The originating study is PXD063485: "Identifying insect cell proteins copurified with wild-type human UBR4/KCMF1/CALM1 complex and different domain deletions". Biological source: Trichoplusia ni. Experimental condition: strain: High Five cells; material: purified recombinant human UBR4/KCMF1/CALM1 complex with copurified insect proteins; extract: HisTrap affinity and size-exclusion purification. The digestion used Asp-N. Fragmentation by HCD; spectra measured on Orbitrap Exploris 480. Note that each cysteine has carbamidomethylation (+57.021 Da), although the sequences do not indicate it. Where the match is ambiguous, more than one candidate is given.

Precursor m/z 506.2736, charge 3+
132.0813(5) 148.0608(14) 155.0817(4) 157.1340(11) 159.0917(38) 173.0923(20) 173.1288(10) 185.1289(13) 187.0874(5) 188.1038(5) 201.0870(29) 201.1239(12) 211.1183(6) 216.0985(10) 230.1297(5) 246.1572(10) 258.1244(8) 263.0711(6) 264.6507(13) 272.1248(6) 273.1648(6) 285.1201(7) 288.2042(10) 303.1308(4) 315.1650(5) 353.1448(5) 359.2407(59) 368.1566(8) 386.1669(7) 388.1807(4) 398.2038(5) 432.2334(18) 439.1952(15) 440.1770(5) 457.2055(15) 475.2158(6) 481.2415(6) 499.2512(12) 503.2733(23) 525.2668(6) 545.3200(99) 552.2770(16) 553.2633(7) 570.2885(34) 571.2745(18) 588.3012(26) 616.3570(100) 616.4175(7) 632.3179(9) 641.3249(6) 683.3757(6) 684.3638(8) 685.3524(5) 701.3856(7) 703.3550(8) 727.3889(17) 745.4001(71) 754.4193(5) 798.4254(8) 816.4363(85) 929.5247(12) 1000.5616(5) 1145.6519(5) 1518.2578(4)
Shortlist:
  LSNTTAIAEAWARL - 99%
PTMs: none
Formula: C67H109N19O21
Calculated mass: 1515.8045 Da
Stretches of unproven order: L1-S2, R13-L14
Interpreted peaks: internal-TA-H2O = 155.0817, internal-AI-CO = 157.1340, immonium W = 159.0917, internal-TA = 173.0923, a2 = 173.1288, internal-AI = 185.1289, internal-NT-CO = 188.1038, internal-AE = 201.0870, b2 = 201.1239, internal-NT = 216.0985, internal-AW-CO = 230.1297, internal-AW = 258.1244, y4-NH3²⁺ = 264.6507, internal-AEA = 272.1248, y4²⁺ = 273.1648, internal-SNT-H2O = 285.1201, y2 = 288.2042, internal-SNT = 303.1308, b3 = 315.1650, y3 = 359.2407, internal-NTTA = 388.1807, b4-H2O = 398.2038, b5-H2O = 499.2512, y4 = 545.3200, b6-H2O = 570.2885, b6-NH3 = 571.2745, b6 = 588.3012, y5 = 616.3570, b7-H2O = 683.3757, b7-NH3 = 684.3638, b7 = 701.3856, y6-H2O = 727.3889, y6 = 745.4001, b8-H2O = 754.4193, y7-H2O = 798.4254, y7 = 816.4363, y8 = 929.5247, y9 = 1000.5616